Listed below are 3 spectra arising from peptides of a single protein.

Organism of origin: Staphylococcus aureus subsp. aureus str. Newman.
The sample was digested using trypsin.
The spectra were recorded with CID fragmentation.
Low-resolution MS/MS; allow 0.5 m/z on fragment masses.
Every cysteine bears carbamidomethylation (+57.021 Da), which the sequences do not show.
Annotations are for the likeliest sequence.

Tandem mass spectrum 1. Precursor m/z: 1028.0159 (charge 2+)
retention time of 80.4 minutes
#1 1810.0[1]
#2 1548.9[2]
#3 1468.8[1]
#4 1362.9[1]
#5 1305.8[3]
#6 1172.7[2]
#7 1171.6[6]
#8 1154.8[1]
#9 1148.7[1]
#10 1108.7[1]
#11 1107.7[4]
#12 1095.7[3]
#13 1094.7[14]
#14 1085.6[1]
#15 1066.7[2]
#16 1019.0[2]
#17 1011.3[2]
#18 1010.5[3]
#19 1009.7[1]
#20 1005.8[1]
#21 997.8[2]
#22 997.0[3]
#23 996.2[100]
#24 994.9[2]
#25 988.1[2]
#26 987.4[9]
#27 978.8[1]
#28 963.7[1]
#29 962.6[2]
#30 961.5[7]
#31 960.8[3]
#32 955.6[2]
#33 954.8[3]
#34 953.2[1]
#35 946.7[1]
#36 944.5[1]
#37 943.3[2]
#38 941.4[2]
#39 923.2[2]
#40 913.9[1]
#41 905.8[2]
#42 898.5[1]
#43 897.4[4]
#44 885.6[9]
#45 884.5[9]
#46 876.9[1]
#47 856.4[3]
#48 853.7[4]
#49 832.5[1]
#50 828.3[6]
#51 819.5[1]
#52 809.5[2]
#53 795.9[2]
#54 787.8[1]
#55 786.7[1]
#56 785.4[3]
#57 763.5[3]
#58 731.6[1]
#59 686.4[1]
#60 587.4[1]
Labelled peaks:
ion	m/z
y9	961.5
y11 +PL	1171.6
y14^2+ +VRV	763.5
y15^2+ +E	828.3
b7	785.4
b8 +V	884.5
b10 +PL	1094.7
b12 +PN	1305.8
b15 +GGE	1548.9
a8	856.4
a10	1066.7
y9 M+1	962.6
b10 M+1	1095.7
y11 M+1	1172.7
Candidate: GLDDEVRVPLPNGGEM(ox)NVK (prob. 99%)

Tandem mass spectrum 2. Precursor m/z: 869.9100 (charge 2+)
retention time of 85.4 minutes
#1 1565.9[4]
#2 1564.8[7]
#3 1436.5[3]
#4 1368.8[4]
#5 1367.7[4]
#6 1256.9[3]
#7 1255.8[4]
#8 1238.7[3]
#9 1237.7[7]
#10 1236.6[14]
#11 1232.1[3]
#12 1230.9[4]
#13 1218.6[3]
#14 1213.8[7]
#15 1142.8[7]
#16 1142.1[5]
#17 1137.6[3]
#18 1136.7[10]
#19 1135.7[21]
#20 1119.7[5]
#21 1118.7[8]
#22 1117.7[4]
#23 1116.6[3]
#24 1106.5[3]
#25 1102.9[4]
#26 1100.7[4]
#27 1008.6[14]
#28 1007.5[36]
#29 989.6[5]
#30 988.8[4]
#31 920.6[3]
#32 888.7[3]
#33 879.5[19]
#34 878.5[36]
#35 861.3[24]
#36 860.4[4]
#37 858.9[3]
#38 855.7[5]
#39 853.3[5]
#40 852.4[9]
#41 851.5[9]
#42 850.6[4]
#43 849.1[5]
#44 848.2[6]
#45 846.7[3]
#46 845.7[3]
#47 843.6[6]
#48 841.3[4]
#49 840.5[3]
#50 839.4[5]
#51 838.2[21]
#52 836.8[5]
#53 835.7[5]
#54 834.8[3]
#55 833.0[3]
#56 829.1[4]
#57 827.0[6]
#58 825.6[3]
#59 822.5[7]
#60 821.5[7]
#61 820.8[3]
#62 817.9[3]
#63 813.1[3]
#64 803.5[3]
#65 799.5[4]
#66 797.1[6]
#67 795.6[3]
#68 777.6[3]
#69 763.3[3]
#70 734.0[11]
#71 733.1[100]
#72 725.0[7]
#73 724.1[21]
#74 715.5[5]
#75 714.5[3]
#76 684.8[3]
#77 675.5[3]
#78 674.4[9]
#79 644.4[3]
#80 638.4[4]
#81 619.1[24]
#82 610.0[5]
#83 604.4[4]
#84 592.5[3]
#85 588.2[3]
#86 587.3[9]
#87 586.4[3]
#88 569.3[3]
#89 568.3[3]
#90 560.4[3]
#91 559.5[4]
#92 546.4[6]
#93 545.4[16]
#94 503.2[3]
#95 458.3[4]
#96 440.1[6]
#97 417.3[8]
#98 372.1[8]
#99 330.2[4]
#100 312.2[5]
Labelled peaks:
ion	m/z
y3 +LER	417.3
y4 +K	545.4
y5 +E	674.4
y6 +F	821.5
y7 +G	878.5
y8 +E	1007.5
y9 +Q	1135.7
y9^2+	568.3
y10 +T	1236.6
y10^2+	619.1
y11 +M	1367.7
y12^2+ +P	733.1
b3 +(pyro)-QYP	372.1
b4 +M	503.2
b5 +T	604.4
b13	1564.8
y6-H2O	803.5
y8-H2O	989.6
y9-H2O	1117.7
y9-NH3	1118.7
y10-H2O	1218.6
y12-H2O^2+	724.1
b5-H2O	586.4
b5-NH3	587.3
y4 M+1	546.4
b5-NH3 M+1	588.2
y5 M+1	675.5
y7 M+1	879.5
y8 M+1	1008.6
y9-NH3 M+1	1119.7
y9 M+1	1136.7
y10 M+1	1237.7
y11 M+1	1368.8
b13 M+1	1565.9
Candidate: (pyro)-QYPMTQEGFEKLER (prob. 99%)

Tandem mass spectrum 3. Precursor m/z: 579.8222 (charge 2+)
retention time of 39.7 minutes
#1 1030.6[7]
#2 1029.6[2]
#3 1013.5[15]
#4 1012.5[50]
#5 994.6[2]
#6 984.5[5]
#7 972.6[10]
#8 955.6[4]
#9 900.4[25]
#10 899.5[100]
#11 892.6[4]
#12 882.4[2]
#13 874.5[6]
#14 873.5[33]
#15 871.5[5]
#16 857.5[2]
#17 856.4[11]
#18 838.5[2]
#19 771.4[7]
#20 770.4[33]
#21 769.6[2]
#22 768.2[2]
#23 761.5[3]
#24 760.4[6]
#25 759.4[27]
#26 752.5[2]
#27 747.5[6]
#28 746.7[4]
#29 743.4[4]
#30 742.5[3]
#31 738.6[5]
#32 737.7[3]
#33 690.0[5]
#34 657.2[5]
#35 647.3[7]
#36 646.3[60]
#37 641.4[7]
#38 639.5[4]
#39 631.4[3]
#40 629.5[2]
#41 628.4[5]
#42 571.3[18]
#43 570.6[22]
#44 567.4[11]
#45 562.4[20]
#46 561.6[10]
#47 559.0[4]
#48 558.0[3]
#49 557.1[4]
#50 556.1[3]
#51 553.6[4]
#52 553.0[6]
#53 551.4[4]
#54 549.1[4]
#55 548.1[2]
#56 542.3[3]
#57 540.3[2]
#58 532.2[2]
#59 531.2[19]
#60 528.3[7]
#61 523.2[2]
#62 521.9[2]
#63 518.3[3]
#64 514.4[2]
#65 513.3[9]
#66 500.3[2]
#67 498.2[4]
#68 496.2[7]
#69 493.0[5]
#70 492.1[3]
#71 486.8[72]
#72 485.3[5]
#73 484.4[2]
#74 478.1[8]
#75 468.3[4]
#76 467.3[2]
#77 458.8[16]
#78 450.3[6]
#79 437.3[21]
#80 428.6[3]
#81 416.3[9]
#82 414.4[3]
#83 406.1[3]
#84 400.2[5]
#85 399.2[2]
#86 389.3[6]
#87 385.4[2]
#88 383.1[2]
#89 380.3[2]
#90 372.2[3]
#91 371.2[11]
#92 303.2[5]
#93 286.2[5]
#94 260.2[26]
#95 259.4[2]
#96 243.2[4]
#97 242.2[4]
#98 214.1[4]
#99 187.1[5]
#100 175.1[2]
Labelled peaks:
ion	m/z
y2 +LK	260.2
y3 +E	389.3
y4 +E	518.3
y5 +L	631.4
y7^2+ +RE	458.8
b3 +LER	399.2
b4 +E	528.3
b5 +L	641.4
b6 +E	770.4
b7 +E	899.5
b8 +L	1012.5
y2-H2O	242.2
b7-NH3	882.4
b8-H2O	994.6
a8	984.5
a3 or y3-H2O	371.2
parent-H2O^2+	570.6
b6 M+1	771.4
b7 M+1	900.4
b8 M+1	1013.5
Candidate: LERELEELK (prob. 99%)

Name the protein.
Transcription elongation factor GreA (greA, A6QHF1).

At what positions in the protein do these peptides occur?
QYPMTQEGFEKLER (6-19), LERELEELK (17-25), GLDDEVRVPLPNGGEMNVK (135-153).

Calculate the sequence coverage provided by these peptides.
Sequence coverage is 25% (39 of 158 residues).